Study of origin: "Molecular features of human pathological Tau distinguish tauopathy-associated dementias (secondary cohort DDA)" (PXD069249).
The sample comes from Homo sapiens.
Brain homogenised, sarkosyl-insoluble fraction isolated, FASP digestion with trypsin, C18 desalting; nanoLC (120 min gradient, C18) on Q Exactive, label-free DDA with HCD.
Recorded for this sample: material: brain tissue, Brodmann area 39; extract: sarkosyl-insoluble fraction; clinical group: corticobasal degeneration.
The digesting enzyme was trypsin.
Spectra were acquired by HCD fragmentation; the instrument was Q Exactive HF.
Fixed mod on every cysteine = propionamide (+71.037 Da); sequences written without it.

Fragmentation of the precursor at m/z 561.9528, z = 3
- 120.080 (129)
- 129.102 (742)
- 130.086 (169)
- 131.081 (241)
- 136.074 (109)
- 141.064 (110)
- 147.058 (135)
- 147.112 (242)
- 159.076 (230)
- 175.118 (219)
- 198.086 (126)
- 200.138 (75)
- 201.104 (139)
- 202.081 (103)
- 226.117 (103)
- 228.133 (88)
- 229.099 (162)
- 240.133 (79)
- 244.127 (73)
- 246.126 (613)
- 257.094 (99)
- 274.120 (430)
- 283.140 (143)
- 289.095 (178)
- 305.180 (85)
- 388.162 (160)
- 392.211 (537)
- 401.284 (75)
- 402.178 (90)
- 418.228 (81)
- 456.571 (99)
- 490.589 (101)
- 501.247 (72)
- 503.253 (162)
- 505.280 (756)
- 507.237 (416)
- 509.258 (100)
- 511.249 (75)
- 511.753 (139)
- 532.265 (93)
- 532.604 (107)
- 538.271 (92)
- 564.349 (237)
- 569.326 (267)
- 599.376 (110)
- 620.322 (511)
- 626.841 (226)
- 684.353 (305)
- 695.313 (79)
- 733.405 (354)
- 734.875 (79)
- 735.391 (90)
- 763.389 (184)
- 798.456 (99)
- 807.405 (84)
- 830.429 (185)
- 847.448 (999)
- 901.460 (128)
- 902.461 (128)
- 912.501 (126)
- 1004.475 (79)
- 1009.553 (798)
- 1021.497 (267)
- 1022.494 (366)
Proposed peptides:
#1 ASGTN[+0.9840]DKPGGPHYILR [near certain, 99%]
Modifications: deamidation on N5; Elemental formula: C73H114N22O24; Precursor error: -0.6 ppm; From protein: Delta-1-pyrroline-5-carboxylate dehydrogenase, mitochondrial (ALDH4A1, P30038); Residues: 525-540; Precursor neutral mass: 1682.837 Da; Residues the ladder does not order: P11-H12
Peak annotations:
131.081 a2
136.074 imm. Y
141.064 b2-H2O
159.076 b2
175.118 y1
198.086 b3-H2O
401.284 y3
505.280 y9++
509.258 y14+++
538.271 y15+++
564.349 y4
569.326 y10++
626.841 y11++
684.353 y12++
734.875 y13++
763.389 y14++
798.456 y6
912.501 y8
1009.553 y9